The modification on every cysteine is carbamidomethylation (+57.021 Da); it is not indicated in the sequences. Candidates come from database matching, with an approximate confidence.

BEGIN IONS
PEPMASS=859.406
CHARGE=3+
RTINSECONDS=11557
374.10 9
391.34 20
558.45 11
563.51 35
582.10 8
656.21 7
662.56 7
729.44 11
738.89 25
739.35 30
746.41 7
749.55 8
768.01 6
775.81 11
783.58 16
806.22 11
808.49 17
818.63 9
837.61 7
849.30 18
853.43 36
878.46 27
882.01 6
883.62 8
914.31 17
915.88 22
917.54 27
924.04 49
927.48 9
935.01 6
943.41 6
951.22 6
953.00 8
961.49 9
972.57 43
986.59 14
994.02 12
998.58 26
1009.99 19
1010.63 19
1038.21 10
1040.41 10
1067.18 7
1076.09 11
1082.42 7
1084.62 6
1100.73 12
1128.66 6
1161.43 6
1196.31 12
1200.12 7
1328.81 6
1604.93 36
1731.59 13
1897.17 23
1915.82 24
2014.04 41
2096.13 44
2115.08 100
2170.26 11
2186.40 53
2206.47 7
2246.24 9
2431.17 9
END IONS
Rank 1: IAMEIWDIKPEDWAESVTAPFK
Match confidence: 90%
Chemical formula: C120H178N26O35S; Theoretical neutral mass: 2575.2669 Da; Explained intensity: 43%; Bonds covered: 9 of 21; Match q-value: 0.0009; Protein's organism: Desulfonema limicola; Measured neutral mass: 2575.196 Da; Residues whose order the peaks leave open: I1-I5, W6-I8, P10-A14, P20-K22
Peaks accounted for:
2115.08  b(18)
972.57  b(8)
2014.04  b(17)
1604.93  y(14)
853.43  precursor-H2O(3+)
563.51  y(5)
739.35  y(13)(2+)
878.46  y(8)
998.58  b(17)-H2O(2+)
391.34  y(3)
1009.99  y(17)(2+)
914.31  b(15)(2+)
1100.73  b(9)
558.45  b(5)
749.55  y(7)
662.56  y(6)
1084.62  b(19)-H2O(2+)

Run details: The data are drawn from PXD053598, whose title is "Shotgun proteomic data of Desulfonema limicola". Sample species: Desulfonema limicola str. Jadebusen. Experimental condition: strain: Jadebusen; material: cells; extract: whole-cell urea/thiourea lysate, tryptic in-solution digest (shotgun). The digest was prepared with trypsin. Data acquired on Bruker Daltonics amaZon series. Fragment masses are of low resolution, good to about 0.5 m/z.